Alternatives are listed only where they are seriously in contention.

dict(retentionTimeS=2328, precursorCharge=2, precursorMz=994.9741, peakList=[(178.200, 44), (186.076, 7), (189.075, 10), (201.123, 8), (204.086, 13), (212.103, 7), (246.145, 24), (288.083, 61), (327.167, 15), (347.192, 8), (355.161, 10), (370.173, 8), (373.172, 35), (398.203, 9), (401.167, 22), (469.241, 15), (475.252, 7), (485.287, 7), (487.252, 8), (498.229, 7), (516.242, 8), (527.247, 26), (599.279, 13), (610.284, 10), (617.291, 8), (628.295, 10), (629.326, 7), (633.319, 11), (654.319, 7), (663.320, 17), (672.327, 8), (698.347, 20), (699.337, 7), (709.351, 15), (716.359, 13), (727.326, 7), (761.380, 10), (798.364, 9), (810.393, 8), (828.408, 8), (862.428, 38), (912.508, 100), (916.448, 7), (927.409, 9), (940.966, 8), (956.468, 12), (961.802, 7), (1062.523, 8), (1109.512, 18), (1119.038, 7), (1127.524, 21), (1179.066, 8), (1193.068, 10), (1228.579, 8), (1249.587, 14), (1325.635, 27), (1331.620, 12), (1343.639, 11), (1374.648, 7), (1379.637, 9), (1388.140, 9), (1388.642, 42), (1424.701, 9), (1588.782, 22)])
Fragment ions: 246.145: y2; 347.192: y3; 475.252: y4; 633.319: y6; 761.380: y7; 862.428: y8; 1588.782: y15; 288.083: b3; 401.167: b4; 727.326: b7; 798.364: b8; 927.409: b9; 1127.524: b11; 1228.579: b12; 1109.512: b11-H2O; 373.172: a4; 327.167: PTQ internal; 398.203: PTQA internal; 527.247: PTQAE internal; 628.295: PTQAET internal
Leading candidate: GDDIPTQAETVTQGTQTVQ (prob. 99%)
PTMs: none
Formula: C81H133N23O35
Monoisotopic mass: 1987.9334 Da
Precursor mass error: +0.1 ppm
Cleavages seen: 11 of 18
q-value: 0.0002
From protein: Uncharacterized protein (LOC112285403, A0A2K1K888)
Position in protein: 96-114

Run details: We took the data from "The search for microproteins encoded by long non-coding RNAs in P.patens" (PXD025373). The origin of the sample is Physcomitrium patens. Experimental condition: material: gametophore; extract: endogenous peptides. Keep in mind that nobody digested this sample with a protease before measuring it. Tandem mass spectra were obtained on Q Exactive HF by means of HCD fragmentation.